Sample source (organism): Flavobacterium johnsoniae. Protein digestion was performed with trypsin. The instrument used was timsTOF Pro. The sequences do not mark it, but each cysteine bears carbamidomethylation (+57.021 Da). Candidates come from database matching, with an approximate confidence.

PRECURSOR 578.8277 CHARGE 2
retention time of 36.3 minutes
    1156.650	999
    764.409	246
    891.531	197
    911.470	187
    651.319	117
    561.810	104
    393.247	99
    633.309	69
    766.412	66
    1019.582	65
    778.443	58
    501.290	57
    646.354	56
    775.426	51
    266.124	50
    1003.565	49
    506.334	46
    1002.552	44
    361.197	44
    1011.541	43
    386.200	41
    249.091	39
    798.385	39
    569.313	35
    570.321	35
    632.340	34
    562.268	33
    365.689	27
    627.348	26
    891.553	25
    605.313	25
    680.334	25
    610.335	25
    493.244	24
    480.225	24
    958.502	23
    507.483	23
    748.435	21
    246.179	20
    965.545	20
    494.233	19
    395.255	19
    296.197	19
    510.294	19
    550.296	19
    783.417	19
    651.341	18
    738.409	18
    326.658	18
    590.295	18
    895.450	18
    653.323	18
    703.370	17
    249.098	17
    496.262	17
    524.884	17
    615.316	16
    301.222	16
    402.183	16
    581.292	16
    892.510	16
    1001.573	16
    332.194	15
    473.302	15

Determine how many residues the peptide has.
Number of residues: 10.

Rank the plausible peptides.
HQINSALFVK
Match probability: 0.99

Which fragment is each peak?
y2 246.179
b2-NH3 249.098
b2 266.124
internal-ALF 332.194
b3-H2O 361.197
internal-INSA 386.200
y3 393.247
b4 493.244
y9-H2O++ 501.290
y4 506.334
y9++ 510.294
b5-H2O 562.268
p-NH3++ 570.321
b6-H2O 633.309
b6 651.319
b7 764.409
y7 778.443
y8 891.531
b8 911.470
y9-H2O 1001.573
y9-NH3 1002.552
y9 1019.582
p 1156.650

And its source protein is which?
Xaa-Pro aminopeptidase (BKM63_04625, A0A1J7CPI7), residues 4 to 13 (shared; other genes: 1).